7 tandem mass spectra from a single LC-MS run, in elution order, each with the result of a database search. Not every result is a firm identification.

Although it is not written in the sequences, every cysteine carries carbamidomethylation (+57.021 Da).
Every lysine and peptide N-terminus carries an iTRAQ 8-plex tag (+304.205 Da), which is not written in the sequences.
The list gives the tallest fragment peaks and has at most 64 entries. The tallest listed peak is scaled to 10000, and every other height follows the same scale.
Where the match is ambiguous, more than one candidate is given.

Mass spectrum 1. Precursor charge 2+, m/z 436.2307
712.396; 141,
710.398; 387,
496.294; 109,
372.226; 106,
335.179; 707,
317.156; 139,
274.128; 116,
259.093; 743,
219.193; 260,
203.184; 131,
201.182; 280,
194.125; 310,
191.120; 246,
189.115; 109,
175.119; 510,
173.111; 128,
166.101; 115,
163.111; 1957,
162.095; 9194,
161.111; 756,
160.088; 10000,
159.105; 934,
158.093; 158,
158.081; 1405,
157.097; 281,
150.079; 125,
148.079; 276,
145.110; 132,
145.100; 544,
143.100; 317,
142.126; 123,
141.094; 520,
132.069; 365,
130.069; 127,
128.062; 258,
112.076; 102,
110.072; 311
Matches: unknown

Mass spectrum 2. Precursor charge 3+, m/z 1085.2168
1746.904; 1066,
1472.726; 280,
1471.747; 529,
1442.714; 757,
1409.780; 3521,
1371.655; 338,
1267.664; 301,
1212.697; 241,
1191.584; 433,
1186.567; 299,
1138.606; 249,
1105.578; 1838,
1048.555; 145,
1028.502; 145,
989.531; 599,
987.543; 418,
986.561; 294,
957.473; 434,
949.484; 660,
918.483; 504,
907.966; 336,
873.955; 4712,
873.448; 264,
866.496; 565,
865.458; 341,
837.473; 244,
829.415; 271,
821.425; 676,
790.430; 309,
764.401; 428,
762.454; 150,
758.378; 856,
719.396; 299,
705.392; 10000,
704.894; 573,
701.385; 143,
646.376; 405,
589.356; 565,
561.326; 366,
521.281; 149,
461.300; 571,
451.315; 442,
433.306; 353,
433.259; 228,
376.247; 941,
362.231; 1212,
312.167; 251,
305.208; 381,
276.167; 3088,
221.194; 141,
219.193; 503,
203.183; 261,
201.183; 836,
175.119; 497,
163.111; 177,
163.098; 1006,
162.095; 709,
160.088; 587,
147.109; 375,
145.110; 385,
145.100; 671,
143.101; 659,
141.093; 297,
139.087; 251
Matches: no peptide assigned

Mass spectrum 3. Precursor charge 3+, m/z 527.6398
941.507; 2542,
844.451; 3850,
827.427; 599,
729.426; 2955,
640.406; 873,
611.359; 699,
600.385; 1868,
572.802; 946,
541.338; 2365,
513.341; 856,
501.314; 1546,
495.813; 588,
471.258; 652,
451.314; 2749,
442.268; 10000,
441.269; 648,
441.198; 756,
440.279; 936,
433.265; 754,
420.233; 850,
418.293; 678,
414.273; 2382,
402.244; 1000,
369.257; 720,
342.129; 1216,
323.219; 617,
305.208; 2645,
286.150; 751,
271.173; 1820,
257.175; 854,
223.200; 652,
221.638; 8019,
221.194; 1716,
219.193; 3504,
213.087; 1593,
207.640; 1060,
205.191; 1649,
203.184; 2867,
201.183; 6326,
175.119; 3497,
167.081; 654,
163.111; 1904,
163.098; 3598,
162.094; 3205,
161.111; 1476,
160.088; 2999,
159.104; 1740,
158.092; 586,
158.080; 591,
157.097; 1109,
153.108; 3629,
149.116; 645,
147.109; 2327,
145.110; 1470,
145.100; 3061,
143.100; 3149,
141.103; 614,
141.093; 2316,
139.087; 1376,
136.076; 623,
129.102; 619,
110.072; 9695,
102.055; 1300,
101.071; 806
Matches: no peptide assigned

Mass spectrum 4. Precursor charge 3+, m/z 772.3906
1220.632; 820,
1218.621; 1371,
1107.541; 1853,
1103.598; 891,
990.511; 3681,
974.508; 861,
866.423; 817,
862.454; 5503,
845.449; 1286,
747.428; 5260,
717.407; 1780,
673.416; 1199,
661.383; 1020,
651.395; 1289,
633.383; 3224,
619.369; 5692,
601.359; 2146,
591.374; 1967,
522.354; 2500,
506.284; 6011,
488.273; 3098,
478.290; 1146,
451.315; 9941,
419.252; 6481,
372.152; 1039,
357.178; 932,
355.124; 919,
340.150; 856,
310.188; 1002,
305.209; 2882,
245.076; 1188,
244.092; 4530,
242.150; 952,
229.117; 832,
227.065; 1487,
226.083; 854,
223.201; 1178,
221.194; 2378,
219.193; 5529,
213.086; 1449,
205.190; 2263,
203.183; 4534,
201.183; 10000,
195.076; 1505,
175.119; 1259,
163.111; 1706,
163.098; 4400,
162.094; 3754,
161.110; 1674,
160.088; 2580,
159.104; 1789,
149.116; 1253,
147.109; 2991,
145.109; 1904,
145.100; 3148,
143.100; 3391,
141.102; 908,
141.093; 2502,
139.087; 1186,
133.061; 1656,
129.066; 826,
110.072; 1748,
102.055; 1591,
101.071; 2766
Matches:
- NSIQWEKAEDNGCR	75%
Fragment annotation:
m/z 101.07: Imm-Q
m/z 102.06: Imm-E
m/z 175.12: y1
m/z 305.21: intact tag
m/z 419.25: b1
m/z 478.29: a2
m/z 488.27: b2-H2O
m/z 506.28: b2
m/z 591.37: a3
m/z 601.36: b3-H2O
m/z 619.37: b3
m/z 633.38: int EKA
m/z 747.43: b4

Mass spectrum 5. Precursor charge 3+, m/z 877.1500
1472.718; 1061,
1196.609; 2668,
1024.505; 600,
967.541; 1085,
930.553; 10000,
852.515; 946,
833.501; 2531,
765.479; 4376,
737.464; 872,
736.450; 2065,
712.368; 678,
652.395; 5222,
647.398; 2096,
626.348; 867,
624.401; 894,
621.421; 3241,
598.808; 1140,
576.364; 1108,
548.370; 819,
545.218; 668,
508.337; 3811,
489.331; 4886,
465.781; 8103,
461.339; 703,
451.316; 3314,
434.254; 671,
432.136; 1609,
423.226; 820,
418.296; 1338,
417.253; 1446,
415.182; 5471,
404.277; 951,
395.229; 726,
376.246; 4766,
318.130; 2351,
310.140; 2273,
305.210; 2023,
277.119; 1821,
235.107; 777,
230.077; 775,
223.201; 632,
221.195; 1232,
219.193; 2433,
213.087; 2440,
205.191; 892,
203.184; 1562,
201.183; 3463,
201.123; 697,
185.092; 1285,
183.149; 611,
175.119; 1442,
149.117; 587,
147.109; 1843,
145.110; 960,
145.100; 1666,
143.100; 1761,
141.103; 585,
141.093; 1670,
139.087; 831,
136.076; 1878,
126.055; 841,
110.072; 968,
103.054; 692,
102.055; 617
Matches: unassigned

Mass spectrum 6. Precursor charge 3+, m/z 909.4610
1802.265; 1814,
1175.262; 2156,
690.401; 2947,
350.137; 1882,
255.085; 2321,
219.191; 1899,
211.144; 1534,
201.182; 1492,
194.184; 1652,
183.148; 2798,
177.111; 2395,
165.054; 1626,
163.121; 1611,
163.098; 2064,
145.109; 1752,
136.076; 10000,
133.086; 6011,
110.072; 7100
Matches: unknown

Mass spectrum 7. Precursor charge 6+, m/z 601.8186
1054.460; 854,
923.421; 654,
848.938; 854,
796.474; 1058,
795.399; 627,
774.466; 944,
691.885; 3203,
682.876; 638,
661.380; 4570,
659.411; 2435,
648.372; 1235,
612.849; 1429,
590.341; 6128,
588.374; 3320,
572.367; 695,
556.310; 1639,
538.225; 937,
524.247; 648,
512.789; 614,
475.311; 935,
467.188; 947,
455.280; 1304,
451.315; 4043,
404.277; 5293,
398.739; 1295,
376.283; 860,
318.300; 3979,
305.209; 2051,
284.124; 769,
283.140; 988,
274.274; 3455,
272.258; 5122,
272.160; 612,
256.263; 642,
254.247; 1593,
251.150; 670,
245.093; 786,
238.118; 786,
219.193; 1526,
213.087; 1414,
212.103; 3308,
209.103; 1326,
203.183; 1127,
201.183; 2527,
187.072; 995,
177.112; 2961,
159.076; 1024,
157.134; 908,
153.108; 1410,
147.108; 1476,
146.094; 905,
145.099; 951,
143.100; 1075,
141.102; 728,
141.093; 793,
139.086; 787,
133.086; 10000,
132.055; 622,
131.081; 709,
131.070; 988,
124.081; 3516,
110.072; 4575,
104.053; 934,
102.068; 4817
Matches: unidentified

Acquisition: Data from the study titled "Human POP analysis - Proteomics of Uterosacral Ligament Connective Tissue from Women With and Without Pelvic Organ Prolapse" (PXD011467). Material from Homo sapiens was analysed. The study looks for proteins that differ in uterosacral ligament connective tissue between women with pelvic organ prolapse and control women. Tissue from four prolapse patients and four controls was labelled with iTRAQ, and the labelled samples were pooled and analysed together; candidates were checked by western blot. Conditions of this sample: material: uterosacral ligament connective tissue. enzyme=trypsin. These spectra were measured on Q Exactive.